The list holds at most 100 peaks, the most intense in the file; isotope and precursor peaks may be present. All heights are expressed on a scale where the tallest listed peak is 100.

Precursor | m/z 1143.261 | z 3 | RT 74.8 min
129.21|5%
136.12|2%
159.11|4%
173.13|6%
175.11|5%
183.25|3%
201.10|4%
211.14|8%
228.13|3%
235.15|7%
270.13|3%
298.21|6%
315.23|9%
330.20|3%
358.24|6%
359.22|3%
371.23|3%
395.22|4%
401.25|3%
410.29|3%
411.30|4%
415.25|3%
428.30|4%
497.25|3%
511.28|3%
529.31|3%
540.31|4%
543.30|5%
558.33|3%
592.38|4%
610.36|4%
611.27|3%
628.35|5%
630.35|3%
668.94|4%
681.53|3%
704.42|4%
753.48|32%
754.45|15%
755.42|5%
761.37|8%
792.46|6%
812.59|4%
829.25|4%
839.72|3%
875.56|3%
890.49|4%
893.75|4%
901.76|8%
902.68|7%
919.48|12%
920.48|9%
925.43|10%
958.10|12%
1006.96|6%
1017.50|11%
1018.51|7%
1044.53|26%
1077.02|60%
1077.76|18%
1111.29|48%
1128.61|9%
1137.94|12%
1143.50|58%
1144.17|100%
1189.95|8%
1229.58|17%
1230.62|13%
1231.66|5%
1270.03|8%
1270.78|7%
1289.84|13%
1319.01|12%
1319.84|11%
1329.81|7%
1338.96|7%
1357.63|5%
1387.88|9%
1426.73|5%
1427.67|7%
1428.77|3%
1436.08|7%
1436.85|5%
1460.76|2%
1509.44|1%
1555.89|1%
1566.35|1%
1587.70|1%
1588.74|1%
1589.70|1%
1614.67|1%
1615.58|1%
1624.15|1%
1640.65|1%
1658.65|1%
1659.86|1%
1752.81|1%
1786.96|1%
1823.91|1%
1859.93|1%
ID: TVPLFPHPSVPSLSPTESKPALQPS(ph)PPTSPVR (0.95)
PTMs: phosphorylation on S25
Calculated monoisotopic mass: 3426.7589 Da
Intensity explained: 24%
Precursor neutral mass: 3426.761 Da
Residues whose order the peaks leave open: T1-V2, P8-E17, S18-K19, A21-Q23, P24-S25, P26-S29, P30-V31
Peak annotations:
  175.11 y1+
  371.23 y3+
  753.48 y7+
  1017.50 y9+
  1329.81 y12+
  1426.73 y13+
  1319.01 y25++
  925.43 y26+++
  1436.08 y27++
  1006.96 y28+++
  1044.53 y29+++
  201.10 b2+
  298.21 b3+
  411.30 b4+
  558.33 b5+
  792.46 b7+
  1786.96 b17+
  183.25 b2-H2O+
  540.31 b5-H2O+
  173.13 a2+
  270.13 a3+
  1128.61 y21++ or y10-NH3+
  754.45 y7+ iso1
  1018.51 y9+ iso1

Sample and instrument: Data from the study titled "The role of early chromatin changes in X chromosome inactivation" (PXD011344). The sample was obtained from Mus musculus. Recorded for this sample: strain: TX1072 female embryonic stem cell line or derived clone; material: embryonic stem cell nuclear extract; extract: anti-FLAG immunoprecipitation, on-bead digest. Proteolytic enzyme: trypsin. MS2 spectra: HCD, acquired on Orbitrap Fusion. Fragments were measured at unit resolution, so match them within 0.5 m/z.